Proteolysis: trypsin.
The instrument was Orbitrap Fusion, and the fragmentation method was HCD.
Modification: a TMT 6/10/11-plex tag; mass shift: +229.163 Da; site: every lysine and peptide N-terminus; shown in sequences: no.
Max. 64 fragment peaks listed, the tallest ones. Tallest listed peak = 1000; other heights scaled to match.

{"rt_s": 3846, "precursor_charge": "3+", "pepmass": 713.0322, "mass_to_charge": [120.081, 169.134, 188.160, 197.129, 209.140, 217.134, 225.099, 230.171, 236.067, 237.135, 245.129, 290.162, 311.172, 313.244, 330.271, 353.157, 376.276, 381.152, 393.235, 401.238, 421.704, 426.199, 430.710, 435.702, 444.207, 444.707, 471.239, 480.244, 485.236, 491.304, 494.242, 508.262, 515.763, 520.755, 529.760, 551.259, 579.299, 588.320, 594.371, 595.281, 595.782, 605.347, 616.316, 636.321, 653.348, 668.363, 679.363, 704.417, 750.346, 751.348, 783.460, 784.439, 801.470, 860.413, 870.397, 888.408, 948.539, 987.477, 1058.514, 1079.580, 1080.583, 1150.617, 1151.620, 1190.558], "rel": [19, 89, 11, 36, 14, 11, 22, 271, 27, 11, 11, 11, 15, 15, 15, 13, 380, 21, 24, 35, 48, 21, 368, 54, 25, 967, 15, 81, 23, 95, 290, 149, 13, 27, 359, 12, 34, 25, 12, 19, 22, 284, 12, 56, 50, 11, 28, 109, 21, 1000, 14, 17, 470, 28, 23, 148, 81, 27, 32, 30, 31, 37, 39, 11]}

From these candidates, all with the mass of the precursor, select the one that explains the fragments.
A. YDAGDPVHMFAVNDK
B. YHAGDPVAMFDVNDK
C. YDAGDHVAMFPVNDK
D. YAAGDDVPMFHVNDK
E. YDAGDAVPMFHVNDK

C = YDAGDHVAMFPVNDK.

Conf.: very strong, 99%
What each peak is:
120.081: immonium F
169.134: int PV-CO
197.129: int PV
209.140: int HV-CO
217.134: int FP-CO
230.171: whole tag
237.135: int HV
245.129: int FP
311.172: int PVN
376.276: y1
381.152: int AGDH
393.235: b1
401.238: y5++
426.199: int PVND
435.702: b6-H2O++
444.707: b6++
485.236: b7-H2O++
491.304: y2
494.242: b7++
508.262: b2
520.755: b8-H2O++
529.760: b8++
579.299: b3
588.320: y3-NH3
595.281: b9++
595.782: b9++ iso1
605.347: y3
636.321: b4
704.417: y4
751.348: b5
783.460: y5-H2O
784.439: y5-NH3
801.470: y5
860.413: a6
870.397: b6-H2O
888.408: b6
948.539: y6
987.477: b7
1058.514: b8
1079.580: y7
1080.583: y7 iso1
1150.617: y8
1151.620: y8 iso1